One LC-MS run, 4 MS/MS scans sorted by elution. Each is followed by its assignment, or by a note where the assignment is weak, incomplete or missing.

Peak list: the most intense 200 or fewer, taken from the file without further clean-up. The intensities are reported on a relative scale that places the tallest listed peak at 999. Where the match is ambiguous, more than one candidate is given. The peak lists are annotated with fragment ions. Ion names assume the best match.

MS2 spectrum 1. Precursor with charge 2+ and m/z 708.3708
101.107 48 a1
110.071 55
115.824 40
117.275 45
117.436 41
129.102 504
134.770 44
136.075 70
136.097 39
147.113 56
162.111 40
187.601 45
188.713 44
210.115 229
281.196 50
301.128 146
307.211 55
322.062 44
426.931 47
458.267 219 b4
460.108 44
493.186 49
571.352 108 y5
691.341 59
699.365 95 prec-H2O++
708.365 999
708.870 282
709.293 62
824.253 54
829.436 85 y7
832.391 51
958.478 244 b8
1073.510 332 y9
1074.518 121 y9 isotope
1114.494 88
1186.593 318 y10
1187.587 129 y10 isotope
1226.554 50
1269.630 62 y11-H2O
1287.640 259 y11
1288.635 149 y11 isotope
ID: KTIDEED[+14.0157]LPVSR
Certainty: 60%
Lower-ranked matches: KTIDEE[+14.0157]DLPVSR (30%)
Measured neutral mass: 1414.727 Da

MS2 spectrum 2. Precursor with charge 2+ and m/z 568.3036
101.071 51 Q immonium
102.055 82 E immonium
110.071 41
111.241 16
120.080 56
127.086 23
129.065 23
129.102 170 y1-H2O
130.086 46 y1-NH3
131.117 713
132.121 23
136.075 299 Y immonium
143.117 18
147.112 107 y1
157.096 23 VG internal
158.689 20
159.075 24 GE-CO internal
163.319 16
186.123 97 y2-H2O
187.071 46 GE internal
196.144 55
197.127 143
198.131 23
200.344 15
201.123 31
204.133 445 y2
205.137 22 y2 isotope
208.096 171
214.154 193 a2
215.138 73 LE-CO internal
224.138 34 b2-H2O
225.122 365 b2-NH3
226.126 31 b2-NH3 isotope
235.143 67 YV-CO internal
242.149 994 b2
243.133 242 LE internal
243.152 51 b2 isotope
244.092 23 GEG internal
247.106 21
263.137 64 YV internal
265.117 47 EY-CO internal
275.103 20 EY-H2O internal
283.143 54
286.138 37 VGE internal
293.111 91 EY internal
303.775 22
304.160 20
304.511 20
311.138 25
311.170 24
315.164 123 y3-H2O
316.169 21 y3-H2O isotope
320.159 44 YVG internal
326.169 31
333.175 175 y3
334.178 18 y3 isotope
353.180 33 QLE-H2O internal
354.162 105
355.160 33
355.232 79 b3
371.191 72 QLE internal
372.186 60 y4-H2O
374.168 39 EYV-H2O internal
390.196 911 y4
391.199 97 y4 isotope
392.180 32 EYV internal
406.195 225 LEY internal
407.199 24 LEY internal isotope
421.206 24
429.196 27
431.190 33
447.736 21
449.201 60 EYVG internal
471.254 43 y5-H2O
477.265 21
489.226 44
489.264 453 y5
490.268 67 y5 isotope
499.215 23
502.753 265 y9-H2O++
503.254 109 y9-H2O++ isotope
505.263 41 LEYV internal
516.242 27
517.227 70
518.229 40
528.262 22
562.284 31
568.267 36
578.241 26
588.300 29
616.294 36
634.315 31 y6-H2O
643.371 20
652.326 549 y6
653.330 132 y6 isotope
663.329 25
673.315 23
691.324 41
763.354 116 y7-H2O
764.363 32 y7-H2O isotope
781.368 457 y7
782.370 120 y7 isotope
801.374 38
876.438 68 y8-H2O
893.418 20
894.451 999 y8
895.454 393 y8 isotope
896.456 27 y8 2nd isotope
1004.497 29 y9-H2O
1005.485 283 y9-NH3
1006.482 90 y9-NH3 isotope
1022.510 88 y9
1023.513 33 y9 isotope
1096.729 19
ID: IQLEYVGEGK
Certainty: 99%
Error: +0.5 ppm
Bonds covered: 9 of 9
Measured neutral mass: 1134.593 Da

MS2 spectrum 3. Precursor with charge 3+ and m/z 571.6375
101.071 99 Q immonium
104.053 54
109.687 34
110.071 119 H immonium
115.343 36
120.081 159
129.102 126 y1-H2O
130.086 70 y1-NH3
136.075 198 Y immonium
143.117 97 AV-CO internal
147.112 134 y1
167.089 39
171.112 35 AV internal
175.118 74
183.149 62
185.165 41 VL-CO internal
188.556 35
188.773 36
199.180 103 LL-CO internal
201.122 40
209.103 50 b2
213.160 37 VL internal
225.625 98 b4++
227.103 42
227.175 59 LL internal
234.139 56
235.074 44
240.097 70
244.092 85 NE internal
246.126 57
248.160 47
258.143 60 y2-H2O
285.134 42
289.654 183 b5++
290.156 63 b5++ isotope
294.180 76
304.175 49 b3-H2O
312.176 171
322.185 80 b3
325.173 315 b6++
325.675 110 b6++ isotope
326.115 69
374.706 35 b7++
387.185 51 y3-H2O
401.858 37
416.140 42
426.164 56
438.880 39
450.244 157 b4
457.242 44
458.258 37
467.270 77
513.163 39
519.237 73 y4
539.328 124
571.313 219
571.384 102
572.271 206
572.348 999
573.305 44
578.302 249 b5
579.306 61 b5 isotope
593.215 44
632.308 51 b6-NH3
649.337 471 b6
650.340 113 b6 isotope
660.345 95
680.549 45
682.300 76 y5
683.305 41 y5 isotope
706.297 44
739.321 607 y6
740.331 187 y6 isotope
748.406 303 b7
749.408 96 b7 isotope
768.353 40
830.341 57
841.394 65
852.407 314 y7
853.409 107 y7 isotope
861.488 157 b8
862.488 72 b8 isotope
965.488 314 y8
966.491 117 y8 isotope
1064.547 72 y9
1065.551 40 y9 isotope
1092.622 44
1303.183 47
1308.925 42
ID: HAIQQAVLLGYNEEK
Certainty: 99%
Error: +0.8 ppm
Bonds covered: 11 of 14
Measured neutral mass: 1711.891 Da

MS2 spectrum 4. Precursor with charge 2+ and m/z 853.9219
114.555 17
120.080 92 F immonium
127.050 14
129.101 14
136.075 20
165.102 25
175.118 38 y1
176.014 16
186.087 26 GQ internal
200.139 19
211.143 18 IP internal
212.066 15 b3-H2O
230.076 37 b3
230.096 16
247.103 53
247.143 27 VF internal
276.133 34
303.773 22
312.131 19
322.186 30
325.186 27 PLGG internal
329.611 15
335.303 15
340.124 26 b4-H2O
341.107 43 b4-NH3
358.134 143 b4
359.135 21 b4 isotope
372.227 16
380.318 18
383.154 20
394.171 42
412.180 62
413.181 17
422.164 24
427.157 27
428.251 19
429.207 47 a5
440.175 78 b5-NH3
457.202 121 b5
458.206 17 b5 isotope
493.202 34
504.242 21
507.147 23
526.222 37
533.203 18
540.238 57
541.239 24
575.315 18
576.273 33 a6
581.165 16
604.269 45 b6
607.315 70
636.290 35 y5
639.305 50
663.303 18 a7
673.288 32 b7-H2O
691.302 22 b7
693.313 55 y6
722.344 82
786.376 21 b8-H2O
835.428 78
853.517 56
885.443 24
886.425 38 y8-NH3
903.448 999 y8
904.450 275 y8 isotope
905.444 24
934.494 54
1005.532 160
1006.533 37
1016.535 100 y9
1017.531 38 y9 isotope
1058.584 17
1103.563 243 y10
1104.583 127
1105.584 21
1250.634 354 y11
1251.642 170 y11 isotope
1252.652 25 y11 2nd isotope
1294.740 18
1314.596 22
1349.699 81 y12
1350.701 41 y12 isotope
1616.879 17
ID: N[+0.9840]GGQVFSIPLGGMC[+57.0215]IR
Certainty: 95%
Error: +0.7 ppm
Bonds covered: 9 of 15
Measured neutral mass: 1705.829 Da

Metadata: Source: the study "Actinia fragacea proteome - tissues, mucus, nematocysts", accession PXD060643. The material is from Actinia fragacea. Experimental condition: extract: SDT buffer protein extract, trypsin digest. Proteins were digested with trypsin. Mass spectrometer: Q Exactive HF.